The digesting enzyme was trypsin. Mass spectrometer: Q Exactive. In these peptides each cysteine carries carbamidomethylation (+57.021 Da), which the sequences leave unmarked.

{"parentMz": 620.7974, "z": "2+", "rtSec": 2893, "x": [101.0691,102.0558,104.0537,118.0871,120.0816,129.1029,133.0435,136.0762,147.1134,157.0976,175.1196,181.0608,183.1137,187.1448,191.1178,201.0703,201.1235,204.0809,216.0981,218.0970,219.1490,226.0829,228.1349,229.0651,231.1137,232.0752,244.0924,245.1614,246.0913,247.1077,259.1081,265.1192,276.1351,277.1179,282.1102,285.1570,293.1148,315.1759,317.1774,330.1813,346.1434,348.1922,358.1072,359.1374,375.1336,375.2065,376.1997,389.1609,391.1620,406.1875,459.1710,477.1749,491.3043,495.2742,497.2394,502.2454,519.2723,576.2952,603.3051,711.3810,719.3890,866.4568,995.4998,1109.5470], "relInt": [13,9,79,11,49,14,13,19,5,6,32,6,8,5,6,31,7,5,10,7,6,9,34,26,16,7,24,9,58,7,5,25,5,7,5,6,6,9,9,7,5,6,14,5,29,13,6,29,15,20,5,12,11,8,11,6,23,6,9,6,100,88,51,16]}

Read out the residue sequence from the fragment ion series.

The 2+ precursor at m/z 620.7974 corresponds to a neutral mass of 1239.580 Da.

In the y series, reading runs from the C-terminus and begins at water plus a proton (19.018):
y1 175.1196: +156.1018 = R
y3 406.1875: +231.0679 = tentatively A + C(+57.02), order unknown
y4 519.2723: +113.0848 = L/I
y6 719.3890: +200.1167 = tentatively L/I + S, or T + V, order unknown
y7 866.4568: +147.0678 = F
y8 995.4998: +129.0430 = E
y9 1109.5470: +114.0472 = N
Gap between the last y ion and the whole peptide (MH+): 131.04 = M

From the N-terminus, the b series, with one proton (1.007) as its origin:
b2 246.0913: +245.0840 = tentatively M + N, order unknown
b3 375.1336: +129.0423 = E

Together the steps give MNEF<gap 200.1167>L<gap 231.0679>R, with each open stretch written as its mass. Each L may be isoleucine.

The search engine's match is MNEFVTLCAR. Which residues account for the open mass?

Gap 200.1167 -> VT (200.116)
Gap 231.0679 -> C(+57.02)A (231.068)
Its calculated mass is 1239.574 Da, and the precursor gives 1239.580.

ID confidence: 0.99
Assigned peaks:
  175.1196 y1 +R
  406.1875 y3 +CA
  519.2723 y4 +L
  719.3890 y6 +VT
  866.4568 y7 +F
  995.4998 y8 +E
  1109.5470 y9 +N
  246.0913 b2 +MN
  375.1336 b3 +E
  389.1609 y3-NH3
  502.2454 y4-NH3
  229.0651 b2-NH3
  358.1072 b3-NH3
  218.0970 a2
  183.1137 VT-H2O internal
  201.1235 VT internal
  204.0809 CA-CO internal
  216.0981 NE-CO internal
  226.0829 NE-H2O internal
  232.0752 CA internal
  244.0924 NE internal
  259.1081 EF-H2O internal
  277.1179 EF internal
  330.1813 FVT-H2O internal
  348.1922 FVT internal
  391.1620 NEF internal
  102.0558 imm(E)
  104.0537 imm(M)
  120.0816 imm(F)
  133.0435 imm(C(cam))